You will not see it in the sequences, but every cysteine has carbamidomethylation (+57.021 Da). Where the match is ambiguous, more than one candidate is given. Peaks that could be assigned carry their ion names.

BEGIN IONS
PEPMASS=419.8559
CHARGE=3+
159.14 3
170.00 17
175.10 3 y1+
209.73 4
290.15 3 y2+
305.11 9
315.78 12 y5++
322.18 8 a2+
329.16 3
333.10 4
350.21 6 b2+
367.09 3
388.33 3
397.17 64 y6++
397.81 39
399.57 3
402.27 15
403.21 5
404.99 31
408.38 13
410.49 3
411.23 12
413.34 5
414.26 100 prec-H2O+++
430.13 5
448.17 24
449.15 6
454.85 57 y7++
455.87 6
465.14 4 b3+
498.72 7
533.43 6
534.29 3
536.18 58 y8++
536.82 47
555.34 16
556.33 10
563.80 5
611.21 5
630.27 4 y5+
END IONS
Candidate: WYDYPDKDR (prob. 0.99)
Formula: C58H76N14O18; Theoretical neutral mass: 1256.5462 Da; Mass error: -0.3 ppm; Intensity explained: 50%; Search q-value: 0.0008; Neutral mass: 1256.546 Da

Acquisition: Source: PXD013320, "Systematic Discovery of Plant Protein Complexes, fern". Species sampled: Ceratopteris richardii. Conditions of this sample: run type: fraction series; material: frond extract; extract: native extract, size exclusion chromatography. Protein cleavage by trypsin. Measured on Orbitrap Fusion. Fragment tolerance: 0.5 m/z.